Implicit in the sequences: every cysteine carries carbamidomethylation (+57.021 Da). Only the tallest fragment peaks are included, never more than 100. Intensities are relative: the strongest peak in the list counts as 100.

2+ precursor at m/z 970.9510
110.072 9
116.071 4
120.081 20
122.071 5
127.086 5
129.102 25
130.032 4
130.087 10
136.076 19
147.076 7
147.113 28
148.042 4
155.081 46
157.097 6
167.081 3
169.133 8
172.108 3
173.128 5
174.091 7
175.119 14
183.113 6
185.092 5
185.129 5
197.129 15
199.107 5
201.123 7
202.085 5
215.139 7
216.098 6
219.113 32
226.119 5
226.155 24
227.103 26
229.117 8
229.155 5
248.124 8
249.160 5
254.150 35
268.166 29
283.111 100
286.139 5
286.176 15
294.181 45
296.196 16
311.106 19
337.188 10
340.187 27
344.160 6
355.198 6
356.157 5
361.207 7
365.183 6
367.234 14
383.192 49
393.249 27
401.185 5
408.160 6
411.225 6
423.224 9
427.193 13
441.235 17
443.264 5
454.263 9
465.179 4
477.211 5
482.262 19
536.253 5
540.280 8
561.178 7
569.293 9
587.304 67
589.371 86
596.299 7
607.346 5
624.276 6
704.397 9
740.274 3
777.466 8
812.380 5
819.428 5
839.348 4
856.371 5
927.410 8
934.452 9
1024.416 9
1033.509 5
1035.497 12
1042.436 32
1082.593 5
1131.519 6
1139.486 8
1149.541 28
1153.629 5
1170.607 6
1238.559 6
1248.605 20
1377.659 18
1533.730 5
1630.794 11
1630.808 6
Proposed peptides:
- M(ox)YPGVEVNTDDDPVVFK [0.99]
Modified residues: oxidation on M1
Chemical formula: C86H129N19O30S
Precursor error: +0.1 ppm
Intensity explained: 48%
Bonds covered: 14 of 16
Protein match: Ubiquitin carboxyl-terminal hydrolase (LOC118265897, A0A2H1WNJ8)
Protein's organism: Spodoptera frugiperda
Termini: one end was not made by the enzyme
Fragment matches: 120.081 (immonium F) | 129.102 (y(1)-H2O) | 130.087 (y(1)-NH3) | 136.076 (immonium Y) | 147.113 (y(1)) | 254.150 (internal PGV) | 283.111 (a(2)) | 286.139 (internal GVE) | 294.181 (y(2)) | 296.196 (internal PVV) | 311.106 (b(2)) | 344.160 (b(3)-CH4SO) | 383.192 (internal PGVE) | 393.249 (y(3)) | 401.185 (b(4)-CH4SO) | 408.160 (b(3)) | 411.225 (internal DPVV) | 443.264 (internal PVVF) | 465.179 (b(4)) | 482.262 (internal PGVEV) | 589.371 (y(5)) | 596.299 (internal PGVEVN) | 704.397 (y(6)) | 819.428 (y(7)) | 934.452 (y(8)) | 1035.497 (y(9)) | 1149.541 (y(10)) | 1248.605 (y(11)) | 1377.659 (y(12)) | 1533.730 (y(14)) | 1630.794 (y(15))

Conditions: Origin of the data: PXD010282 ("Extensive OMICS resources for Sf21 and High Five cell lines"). Species listed for the study: Spodoptera frugiperda and Trichoplusia ni. Recorded for this sample: strain: Sf21; material: cells; extract: tryptic peptides, high pH reversed-phase prefractionated; method: MaxQuant Andromeda peak list, HCD FTMS. The proteins underwent trypsin digestion. Fragment peaks have been charge-reduced to 1+ wherever their charge could be determined.